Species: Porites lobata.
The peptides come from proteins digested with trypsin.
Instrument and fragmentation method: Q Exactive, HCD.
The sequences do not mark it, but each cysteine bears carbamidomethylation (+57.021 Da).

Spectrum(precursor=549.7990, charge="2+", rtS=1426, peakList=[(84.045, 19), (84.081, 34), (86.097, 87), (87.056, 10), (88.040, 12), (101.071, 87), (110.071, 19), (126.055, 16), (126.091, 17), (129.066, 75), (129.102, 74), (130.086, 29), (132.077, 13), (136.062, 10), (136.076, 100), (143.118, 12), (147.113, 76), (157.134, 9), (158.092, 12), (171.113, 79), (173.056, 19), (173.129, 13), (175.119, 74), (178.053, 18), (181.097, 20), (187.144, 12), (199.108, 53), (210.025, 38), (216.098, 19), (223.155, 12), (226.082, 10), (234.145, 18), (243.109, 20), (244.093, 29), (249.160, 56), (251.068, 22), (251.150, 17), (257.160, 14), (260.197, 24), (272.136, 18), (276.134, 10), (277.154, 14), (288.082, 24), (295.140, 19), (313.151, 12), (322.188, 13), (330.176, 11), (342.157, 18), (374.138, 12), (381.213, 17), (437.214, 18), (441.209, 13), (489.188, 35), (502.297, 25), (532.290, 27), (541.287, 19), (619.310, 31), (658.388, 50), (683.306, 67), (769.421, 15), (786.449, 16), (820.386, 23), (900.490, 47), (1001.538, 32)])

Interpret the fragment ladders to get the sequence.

For the precursor at m/z 549.7990 in charge state 2+, the neutral mass is 1097.583 Da.

y series read C-terminus first; origin at water plus a proton (19.018):
y1 147.113: +128.095 = K
y2 260.197: +113.084 = L/I
y4 502.297: +242.100 = maybe N + Q; order not shown
y 658.388: +156.091 = maybe R, or G + V; order not shown
y 786.449: +128.061 = Q
y 900.490: +114.041 = N
y 1001.538: +101.048 = T
Gap from the last y ion to MH+: 97.05 = P

b ladder from the N-terminus, baseline proton = 1.007:
b2 199.108: +198.101 = maybe P + T; order not shown
b3 313.151: +114.043 = N
b4 441.209: +128.058 = Q

These steps get as far as PTNQ(156.091 Da)(242.100 Da)LK, leaving the gaps open. I and L are not distinguished.

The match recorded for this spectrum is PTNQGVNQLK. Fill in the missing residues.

The gap of 156.091 is GV, calculated 156.090.
The gap of 242.100 is NQ, calculated 242.102.
The peptide's calculated mass is 1097.583 Da.

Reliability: secure
Annotated peaks: {"147.11": "y1", "260.20": "y2", "502.30": "y4", "658.39": "y6", "786.45": "y7", "900.49": "y8", "1001.54": "y9", "199.11": "b2", "313.15": "b3", "441.21": "b4", "129.10": "y1-H2O", "130.09": "y1-NH3", "769.42": "y7-NH3", "181.10": "b2-H2O", "295.14": "b3-H2O", "171.11": "a2", "541.29": "precursor-NH3²⁺", "84.05": "imm. Q-NH3", "84.08": "imm. K-NH3", "86.10": "imm. L/I", "87.06": "imm. N", "101.07": "imm. Q"}